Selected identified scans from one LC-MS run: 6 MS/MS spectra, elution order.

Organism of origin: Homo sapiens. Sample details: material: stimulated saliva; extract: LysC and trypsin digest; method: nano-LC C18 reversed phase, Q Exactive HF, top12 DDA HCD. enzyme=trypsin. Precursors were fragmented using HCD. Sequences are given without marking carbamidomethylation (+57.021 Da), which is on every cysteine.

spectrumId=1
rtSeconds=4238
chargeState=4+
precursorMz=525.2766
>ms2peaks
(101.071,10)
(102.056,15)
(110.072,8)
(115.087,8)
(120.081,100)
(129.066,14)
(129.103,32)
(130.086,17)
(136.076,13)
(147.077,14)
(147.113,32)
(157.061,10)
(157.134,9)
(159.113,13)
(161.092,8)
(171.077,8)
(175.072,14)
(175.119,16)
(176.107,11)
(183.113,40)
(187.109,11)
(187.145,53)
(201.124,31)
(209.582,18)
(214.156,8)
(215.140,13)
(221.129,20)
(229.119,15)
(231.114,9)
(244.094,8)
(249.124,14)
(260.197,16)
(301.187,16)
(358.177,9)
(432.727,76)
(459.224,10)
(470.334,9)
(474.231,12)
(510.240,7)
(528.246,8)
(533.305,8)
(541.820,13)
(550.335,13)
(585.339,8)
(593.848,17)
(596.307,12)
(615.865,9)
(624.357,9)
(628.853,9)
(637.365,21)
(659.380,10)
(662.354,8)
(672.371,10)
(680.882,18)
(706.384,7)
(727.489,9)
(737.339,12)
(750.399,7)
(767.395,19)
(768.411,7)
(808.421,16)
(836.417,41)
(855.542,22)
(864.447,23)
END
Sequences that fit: {"EVFTSSSSSSSRQ[Deamidated]TRPILK": "98%"}
Matched peaks:
- 102.056: a1
- 120.081: imm F
- 129.103: y1-H2O
- 130.086: y1-NH3
- 147.113: y1
- 187.145: y3++
- 201.124: a2
- 229.119: b2
- 260.197: y2
- 358.177: b3-H2O
- 459.224: b4-H2O
- 470.334: y4
- 474.231: internal SRQ[Deamidated]T
- 541.820: y9-NH3++
- 550.335: y9++
- 585.339: y10-NH3++
- 593.848: y10++
- 628.853: y11-NH3++
- 637.365: y11++
- 672.371: y12-NH3++
- 680.882: y12++
- 727.489: y6

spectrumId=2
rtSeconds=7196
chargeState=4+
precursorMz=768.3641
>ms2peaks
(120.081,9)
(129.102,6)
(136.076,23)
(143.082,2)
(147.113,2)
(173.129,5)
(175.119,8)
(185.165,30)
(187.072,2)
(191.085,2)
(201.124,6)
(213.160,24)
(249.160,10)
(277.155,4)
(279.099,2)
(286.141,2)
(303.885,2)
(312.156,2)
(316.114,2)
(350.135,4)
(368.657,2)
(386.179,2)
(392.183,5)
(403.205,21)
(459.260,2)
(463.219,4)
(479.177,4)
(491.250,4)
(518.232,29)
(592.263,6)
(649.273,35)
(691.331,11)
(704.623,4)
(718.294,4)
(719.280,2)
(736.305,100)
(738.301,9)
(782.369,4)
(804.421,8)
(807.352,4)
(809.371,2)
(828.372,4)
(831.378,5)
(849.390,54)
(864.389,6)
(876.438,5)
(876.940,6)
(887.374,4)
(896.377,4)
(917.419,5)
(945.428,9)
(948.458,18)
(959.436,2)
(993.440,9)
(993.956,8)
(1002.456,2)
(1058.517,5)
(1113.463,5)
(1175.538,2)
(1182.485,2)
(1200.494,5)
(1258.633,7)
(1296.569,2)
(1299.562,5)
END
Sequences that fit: {"TLYDAELSQM[Oxidation]QSHISDTSVVLSMDNNR": "90%"}
Matched peaks:
- 136.076: imm Y
- 173.129: internal LS-CO
- 175.119: y1
- 185.165: internal VL-CO
- 187.072: internal DA
- 201.124: internal LS
- 213.160: internal VL
- 249.160: internal LY-CO
- 277.155: internal LY
- 279.099: internal YD
- 316.114: internal DAE
- 350.135: internal YDA
- 368.657: y6++
- 386.179: y3-NH3
- 392.183: internal LYD
- 403.205: y3
- 463.219: internal LYDA
- 479.177: internal YDAE
- 518.232: y4
- 649.273: y5
- 718.294: y6-H2O
- 719.280: y6-NH3
- 736.305: y6
- 831.378: y7-H2O
- 849.390: y7
- 948.458: y8
- 1296.569: b11

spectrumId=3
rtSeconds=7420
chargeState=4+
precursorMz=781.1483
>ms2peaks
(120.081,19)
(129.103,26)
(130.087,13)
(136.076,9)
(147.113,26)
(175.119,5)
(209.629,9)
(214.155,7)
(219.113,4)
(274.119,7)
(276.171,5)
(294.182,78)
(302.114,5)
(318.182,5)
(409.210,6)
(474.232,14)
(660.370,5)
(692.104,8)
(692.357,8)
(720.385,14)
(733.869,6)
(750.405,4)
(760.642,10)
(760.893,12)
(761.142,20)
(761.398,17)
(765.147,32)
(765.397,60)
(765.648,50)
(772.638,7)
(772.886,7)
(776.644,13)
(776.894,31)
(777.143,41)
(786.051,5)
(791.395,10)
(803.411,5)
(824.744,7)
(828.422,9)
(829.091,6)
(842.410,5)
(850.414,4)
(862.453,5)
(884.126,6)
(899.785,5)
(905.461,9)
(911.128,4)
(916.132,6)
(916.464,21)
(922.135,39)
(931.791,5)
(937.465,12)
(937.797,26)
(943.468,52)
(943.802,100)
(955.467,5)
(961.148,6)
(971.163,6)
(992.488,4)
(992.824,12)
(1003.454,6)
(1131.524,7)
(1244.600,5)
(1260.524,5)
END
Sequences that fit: {"QLDSIVGERGRLDSELRGM[Oxidation]QDLVEDFK": "90%"}
Matched peaks:
- 120.081: imm F
- 129.103: y1-H2O
- 130.087: y1-NH3
- 147.113: y1
- 214.155: a2
- 276.171: y2-H2O
- 294.182: y2
- 409.210: y3
- 692.104: y24++++
- 692.357: y24++++ 13C
- 720.385: b13++
- 733.869: y12++
- 750.405: y6
- 765.147: precursor-CH4SO++++
- 765.397: precursor-CH4SO++++ 13C
- 765.648: precursor-CH4SO++++ 13C2
- 776.644: precursor-H2O++++
- 776.894: precursor-NH3++++
- 777.143: precursor-NH3++++ 13C
- 791.395: b21+++
- 828.422: b15++
- 829.091: b22+++
- 943.468: b25+++
- 943.802: b25+++ 13C
- 992.488: b26+++
- 992.824: b26+++ 13C

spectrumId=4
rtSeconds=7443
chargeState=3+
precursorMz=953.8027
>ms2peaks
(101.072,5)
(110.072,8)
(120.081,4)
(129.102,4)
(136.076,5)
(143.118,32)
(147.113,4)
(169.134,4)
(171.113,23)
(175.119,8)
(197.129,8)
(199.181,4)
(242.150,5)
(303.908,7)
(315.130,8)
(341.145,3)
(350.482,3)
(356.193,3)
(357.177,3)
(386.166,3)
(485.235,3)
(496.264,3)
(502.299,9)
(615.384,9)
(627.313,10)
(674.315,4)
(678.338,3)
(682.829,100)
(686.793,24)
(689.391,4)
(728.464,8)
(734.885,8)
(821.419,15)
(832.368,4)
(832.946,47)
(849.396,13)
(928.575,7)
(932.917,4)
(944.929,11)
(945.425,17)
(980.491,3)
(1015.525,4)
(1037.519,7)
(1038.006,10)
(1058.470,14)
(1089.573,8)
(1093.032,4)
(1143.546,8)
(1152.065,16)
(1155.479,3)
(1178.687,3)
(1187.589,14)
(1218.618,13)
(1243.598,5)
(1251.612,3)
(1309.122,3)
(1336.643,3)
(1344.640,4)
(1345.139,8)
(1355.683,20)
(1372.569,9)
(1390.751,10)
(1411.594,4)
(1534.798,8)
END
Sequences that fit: {"AVADQATQNNSSHGSPDSYSLLLNQLK isolated at M+1": "90%"}
Matched peaks:
- 101.072: imm Q
- 110.072: imm H
- 129.102: y1-H2O
- 136.076: imm Y
- 143.118: a2
- 147.113: y1
- 171.113: b2
- 242.150: b3
- 315.130: internal ADQ
- 356.193: internal LNQ
- 357.177: b4
- 386.166: internal ADQA
- 485.235: b5
- 502.299: y4
- 615.384: y5
- 728.464: y6
- 928.575: y8
- 980.491: y18++
- 1037.519: y19++
- 1093.032: y20-NH3++
- 1143.546: y21-NH3++
- 1152.065: y21++
- 1178.687: y10
- 1187.589: y22++
- 1251.612: y23++
- 1309.122: y24++
- 1344.640: y25++
- 1345.139: y25++ 13C
- 1390.751: y12
- 1534.798: y14

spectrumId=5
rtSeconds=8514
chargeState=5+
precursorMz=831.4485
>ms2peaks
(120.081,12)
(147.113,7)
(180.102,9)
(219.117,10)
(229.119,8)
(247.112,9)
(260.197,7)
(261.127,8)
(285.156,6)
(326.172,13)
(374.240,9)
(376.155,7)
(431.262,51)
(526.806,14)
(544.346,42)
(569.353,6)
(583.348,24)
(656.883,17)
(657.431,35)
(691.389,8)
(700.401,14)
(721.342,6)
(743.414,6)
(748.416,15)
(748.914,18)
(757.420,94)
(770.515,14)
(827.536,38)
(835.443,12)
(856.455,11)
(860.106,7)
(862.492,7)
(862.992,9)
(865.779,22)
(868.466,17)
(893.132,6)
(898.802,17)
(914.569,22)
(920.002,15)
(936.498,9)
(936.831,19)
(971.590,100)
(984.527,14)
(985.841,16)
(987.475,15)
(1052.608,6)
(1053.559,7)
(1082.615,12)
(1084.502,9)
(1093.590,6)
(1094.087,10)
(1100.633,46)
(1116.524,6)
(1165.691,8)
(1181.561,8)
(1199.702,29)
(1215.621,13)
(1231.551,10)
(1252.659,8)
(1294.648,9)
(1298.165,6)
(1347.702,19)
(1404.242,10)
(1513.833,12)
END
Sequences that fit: {"VRKPVNVQMLFSNPLDEPVRDCVLM[Oxidation]VEGSGLLLGNLK": "99%"}
Matched peaks:
- 120.081: b2-NH3++
- 147.113: y1
- 219.117: internal M[Oxidation]V-CO
- 229.119: internal LD
- 247.112: internal M[Oxidation]V
- 260.197: y2
- 261.127: internal LM[Oxidation]
- 285.156: internal LGN
- 326.172: internal PLD
- 374.240: y3
- 376.155: internal M[Oxidation]VE
- 431.262: y4
- 526.806: b9++
- 544.346: y5
- 583.348: b10++
- 656.883: b11++
- 657.431: y6
- 691.389: b12-H2O++
- 700.401: b12++
- 748.416: b13-H2O++
- 748.914: b13-NH3++
- 757.420: b13++
- 770.515: y7
- 827.536: y8
- 862.492: b15++
- 862.992: b15++ 13C
- 865.779: b22+++
- 898.802: b23+++
- 914.569: y9
- 920.002: b16++
- 936.498: b24+++
- 936.831: b24+++ 13C
- 971.590: y10
- 984.527: b17++
- 1052.608: b9
- 1082.615: y11-H2O
- 1093.590: y20++
- 1094.087: y20++ 13C
- 1100.633: y11
- 1165.691: b10
- 1199.702: y12
- 1215.621: y22++
- 1298.165: b22++
- 1347.702: b23++
- 1404.242: b24++
- 1513.833: b13

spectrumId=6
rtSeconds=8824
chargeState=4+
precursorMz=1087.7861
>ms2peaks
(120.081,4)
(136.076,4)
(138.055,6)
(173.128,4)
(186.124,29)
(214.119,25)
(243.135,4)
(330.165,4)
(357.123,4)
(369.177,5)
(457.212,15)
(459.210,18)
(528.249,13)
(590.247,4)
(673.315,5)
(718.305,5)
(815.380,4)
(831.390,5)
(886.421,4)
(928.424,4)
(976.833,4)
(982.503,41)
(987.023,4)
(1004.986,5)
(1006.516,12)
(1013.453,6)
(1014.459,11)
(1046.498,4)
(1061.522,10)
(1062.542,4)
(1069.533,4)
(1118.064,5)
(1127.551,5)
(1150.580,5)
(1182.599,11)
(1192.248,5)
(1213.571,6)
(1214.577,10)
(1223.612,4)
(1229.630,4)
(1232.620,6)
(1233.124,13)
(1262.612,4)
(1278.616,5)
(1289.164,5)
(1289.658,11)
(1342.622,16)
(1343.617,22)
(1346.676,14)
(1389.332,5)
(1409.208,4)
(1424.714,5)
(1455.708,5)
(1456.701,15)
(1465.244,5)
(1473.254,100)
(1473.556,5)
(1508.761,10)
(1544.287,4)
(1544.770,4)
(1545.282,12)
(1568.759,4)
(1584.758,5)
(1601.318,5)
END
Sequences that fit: {"NVSTGDVNVEMNAAPGVDLTQLLNNMRSQYEQLAEQNRK isolated at M+1": "85%"}
Matched peaks:
- 136.076: imm Y
- 186.124: a2
- 214.119: b2
- 330.165: internal DLT
- 369.177: internal PGVD
- 528.249: internal EQNR
- 673.315: b7
- 886.421: b9
- 982.503: y25+++
- 1004.986: y16++
- 1061.522: y17++
- 1118.064: y18++
- 1223.612: y20-H2O++
- 1232.620: y20++
- 1233.124: y20++ 13C
- 1289.164: y21++
- 1289.658: y21++ 13C
- 1346.676: y22++
- 1424.714: y24++
- 1473.254: y25++
- 1508.761: y26++
- 1544.287: y27++
- 1601.318: y28++